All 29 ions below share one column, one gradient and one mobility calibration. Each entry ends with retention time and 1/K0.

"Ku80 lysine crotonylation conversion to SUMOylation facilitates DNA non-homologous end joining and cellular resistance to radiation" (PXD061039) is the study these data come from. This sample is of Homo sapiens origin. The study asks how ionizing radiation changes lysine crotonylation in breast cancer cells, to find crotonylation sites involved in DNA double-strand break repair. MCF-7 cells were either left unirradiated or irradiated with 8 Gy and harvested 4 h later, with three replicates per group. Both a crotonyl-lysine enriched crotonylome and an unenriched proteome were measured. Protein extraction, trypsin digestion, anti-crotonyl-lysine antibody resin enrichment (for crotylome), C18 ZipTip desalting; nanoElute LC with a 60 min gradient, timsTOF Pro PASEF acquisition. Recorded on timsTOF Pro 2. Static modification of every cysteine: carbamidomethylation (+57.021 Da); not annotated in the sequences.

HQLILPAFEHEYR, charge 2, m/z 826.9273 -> 1/K0 1.096, RT 31.9 min
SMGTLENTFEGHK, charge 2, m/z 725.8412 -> 1/K0 1.019, RT 20.8 min
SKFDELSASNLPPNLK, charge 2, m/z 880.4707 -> 1/K0 1.104, RT 38.0 min
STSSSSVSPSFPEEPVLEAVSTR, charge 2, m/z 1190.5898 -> 1/K0 1.276, RT 61.3 min
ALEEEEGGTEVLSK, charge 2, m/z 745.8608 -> 1/K0 1.011, RT 20.0 min
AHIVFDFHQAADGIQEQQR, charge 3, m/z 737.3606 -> 1/K0 0.985, RT 36.3 min
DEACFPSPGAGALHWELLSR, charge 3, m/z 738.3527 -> 1/K0 0.898, RT 66.0 min
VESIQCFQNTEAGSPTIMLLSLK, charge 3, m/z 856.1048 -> 1/K0 1.111, RT 76.8 min
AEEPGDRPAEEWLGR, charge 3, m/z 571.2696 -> 1/K0 0.792, RT 25.2 min
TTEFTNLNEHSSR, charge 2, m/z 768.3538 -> 1/K0 1.049, RT 8.8 min
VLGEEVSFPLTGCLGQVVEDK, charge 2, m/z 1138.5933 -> 1/K0 1.272, RT 75.9 min
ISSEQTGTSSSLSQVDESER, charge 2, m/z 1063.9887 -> 1/K0 1.154, RT 16.9 min
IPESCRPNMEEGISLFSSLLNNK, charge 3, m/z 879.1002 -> 1/K0 0.967, RT 77.1 min
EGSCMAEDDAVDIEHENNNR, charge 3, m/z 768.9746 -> 1/K0 0.976, RT 19.2 min
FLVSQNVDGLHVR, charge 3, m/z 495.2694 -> 1/K0 0.818, RT 34.0 min
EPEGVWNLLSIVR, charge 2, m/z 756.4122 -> 1/K0 1.036, RT 81.6 min
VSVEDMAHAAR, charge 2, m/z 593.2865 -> 1/K0 0.939, RT 15.5 min
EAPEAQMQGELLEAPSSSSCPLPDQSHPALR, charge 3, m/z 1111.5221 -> 1/K0 1.074, RT 48.2 min
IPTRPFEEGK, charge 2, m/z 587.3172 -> 1/K0 0.924, RT 10.0 min
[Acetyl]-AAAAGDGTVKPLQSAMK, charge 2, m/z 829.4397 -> 1/K0 1.119, RT 29.5 min
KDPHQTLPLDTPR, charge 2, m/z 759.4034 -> 1/K0 1.045, RT 11.5 min
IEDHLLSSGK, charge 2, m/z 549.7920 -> 1/K0 0.908, RT 9.5 min
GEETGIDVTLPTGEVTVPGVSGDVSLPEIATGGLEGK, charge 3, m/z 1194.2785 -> 1/K0 1.124, RT 82.3 min
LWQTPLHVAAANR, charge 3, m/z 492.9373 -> 1/K0 0.772, RT 29.9 min
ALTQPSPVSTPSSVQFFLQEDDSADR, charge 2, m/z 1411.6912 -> 1/K0 1.343, RT 67.1 min
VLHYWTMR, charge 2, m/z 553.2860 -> 1/K0 0.915, RT 22.2 min
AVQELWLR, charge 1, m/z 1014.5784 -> 1/K0 1.290, RT 36.1 min
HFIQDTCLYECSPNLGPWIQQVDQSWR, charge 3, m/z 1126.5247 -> 1/K0 1.082, RT 77.6 min
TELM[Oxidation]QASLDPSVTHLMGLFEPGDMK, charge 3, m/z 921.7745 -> 1/K0 1.017, RT 78.7 min